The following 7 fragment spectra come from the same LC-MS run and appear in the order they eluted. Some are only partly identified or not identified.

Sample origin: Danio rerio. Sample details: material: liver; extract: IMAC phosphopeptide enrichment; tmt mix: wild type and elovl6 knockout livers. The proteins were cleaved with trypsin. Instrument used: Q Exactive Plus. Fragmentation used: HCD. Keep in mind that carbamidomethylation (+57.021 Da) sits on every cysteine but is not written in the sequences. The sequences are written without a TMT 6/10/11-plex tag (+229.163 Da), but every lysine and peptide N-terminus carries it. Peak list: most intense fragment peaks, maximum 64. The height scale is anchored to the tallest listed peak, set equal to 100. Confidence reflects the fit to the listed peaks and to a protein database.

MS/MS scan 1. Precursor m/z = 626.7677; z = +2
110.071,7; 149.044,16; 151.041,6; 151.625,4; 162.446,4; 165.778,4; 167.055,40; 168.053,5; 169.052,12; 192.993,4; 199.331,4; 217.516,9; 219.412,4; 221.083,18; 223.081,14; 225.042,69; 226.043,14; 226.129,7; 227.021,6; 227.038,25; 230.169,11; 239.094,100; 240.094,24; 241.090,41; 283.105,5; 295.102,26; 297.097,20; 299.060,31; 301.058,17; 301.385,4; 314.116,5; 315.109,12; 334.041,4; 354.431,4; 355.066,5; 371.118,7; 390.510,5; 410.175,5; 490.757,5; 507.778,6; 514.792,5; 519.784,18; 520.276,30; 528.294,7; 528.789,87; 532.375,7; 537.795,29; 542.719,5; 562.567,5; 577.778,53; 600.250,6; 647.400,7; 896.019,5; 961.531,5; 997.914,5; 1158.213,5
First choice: no reliable match

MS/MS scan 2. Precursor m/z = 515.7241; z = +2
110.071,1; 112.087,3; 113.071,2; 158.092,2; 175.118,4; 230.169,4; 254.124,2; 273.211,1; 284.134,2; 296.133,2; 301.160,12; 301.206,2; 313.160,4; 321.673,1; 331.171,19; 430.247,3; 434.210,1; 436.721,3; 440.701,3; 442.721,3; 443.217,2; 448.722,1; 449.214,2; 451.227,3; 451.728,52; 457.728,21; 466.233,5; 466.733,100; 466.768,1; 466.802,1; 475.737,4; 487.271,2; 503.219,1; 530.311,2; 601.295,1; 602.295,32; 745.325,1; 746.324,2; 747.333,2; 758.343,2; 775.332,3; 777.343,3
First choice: AEGDSS[+79.9663]R
Chance of being right: 0.40
Competing matches: AEGDS[+79.9663]SR (prob. 0.25)
The doubt is over which residue is modified.
Identified fragments (top candidate): immonium R-NH3 (112.09) | y1-NH3 (158.09) | y1 (175.12) | intact tag (230.17) | a1 (273.21) | b1 (301.21) | y3-H3PO4 (331.17) | b2 (430.25) | precursor-H3PO4^2 (466.73) | b3 (487.27) | y5-H3PO4 (503.22) | b4 (602.30) | b6-H3PO4 (758.34)

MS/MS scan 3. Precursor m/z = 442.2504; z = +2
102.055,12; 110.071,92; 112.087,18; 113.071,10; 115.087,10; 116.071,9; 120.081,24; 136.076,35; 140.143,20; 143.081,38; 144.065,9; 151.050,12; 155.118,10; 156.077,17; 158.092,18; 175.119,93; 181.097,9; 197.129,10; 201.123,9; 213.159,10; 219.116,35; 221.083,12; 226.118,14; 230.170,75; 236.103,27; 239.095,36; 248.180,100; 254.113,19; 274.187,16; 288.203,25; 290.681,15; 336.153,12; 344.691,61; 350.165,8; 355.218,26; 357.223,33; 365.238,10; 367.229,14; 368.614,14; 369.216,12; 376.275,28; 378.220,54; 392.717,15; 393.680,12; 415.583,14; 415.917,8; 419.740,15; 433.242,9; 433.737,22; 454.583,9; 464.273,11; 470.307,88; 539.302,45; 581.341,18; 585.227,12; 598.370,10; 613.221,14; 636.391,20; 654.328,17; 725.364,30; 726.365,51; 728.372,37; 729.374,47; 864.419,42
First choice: unassigned

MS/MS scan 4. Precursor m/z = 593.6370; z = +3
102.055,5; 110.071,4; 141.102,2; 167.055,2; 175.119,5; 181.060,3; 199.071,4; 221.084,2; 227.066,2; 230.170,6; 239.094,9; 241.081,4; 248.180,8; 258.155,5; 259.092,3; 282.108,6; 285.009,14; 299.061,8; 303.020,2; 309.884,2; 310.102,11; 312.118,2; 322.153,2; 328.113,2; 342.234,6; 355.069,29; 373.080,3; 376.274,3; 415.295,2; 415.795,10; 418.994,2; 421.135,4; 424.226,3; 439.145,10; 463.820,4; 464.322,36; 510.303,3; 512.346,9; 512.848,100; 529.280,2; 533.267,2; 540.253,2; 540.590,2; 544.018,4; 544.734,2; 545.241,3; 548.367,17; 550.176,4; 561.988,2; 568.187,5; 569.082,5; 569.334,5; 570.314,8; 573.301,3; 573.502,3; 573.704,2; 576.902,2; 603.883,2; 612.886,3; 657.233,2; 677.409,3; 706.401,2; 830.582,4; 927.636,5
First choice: not identified

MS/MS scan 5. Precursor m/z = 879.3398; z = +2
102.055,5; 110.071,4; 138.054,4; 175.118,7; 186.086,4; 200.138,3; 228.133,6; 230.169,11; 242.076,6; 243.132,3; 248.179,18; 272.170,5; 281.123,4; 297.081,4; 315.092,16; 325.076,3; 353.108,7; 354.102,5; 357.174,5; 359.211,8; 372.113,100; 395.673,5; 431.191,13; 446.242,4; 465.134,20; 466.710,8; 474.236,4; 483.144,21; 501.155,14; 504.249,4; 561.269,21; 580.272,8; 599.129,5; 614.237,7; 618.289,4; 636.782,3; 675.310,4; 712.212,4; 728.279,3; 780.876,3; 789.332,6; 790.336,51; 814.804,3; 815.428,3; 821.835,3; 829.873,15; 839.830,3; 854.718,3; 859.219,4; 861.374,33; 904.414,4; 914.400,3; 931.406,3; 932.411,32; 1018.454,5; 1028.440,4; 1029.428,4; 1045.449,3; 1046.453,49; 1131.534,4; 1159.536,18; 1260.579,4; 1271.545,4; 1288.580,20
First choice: unidentified

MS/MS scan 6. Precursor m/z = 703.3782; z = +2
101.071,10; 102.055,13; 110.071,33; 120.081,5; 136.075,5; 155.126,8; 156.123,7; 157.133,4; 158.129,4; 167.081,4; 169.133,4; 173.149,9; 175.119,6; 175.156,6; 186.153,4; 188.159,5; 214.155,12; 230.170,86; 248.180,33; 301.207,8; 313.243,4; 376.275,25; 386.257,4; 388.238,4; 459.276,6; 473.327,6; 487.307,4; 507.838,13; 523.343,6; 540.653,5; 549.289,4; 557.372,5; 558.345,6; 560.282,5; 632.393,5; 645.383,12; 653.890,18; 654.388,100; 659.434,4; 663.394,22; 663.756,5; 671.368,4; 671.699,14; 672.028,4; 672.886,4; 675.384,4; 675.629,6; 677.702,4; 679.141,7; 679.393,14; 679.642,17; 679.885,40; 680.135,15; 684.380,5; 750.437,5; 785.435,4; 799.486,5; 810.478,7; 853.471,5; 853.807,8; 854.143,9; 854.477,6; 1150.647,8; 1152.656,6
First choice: ASAVT[+79.9663]GSFK
Chance of being right: 0.50
Competing matches: ASAVTGS[+79.9663]FK (prob. 0.30)
The doubt is over which residue is modified.
Identified fragments (top candidate): immonium F (120.08) | intact tag (230.17) | b1 (301.21) | y1 (376.28) | b2 (388.24) | b3 (459.28) | y2 (523.34) | b4 (558.35) | precursor-H3PO4^2 (654.39) | y5-H3PO4 (750.44) | b7-H3PO4 (785.44)

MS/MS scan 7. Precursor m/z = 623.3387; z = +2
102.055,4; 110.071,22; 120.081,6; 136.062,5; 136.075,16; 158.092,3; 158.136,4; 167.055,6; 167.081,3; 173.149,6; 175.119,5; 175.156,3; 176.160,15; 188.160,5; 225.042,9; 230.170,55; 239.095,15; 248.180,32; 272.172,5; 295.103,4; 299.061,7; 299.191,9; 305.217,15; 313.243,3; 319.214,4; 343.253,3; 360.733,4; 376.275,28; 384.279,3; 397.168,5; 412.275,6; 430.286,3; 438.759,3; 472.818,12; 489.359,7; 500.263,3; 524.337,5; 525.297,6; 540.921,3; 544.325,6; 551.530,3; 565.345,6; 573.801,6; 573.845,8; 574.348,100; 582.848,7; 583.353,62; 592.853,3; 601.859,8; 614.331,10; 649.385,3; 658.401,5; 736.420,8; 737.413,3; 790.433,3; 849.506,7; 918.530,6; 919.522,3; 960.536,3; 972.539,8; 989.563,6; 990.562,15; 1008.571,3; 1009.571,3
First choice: S[+79.9663]ISAMAK
Chance of being right: 0.65
Competing matches: S[+79.9663]LSAMAK (prob. 0.05)
These differ only by I and L, which have the same mass.
Identified fragments (top candidate): intact tag (230.17) | y1 (376.28) | b1 (397.17) | b2-H3PO4 (412.28) | y2-NH3 (430.29) | precursor-H3PO4^2 (574.35) | precursor-H2O^2 (614.33) | y4 (649.39) | y5 (736.42) | y6 (849.51)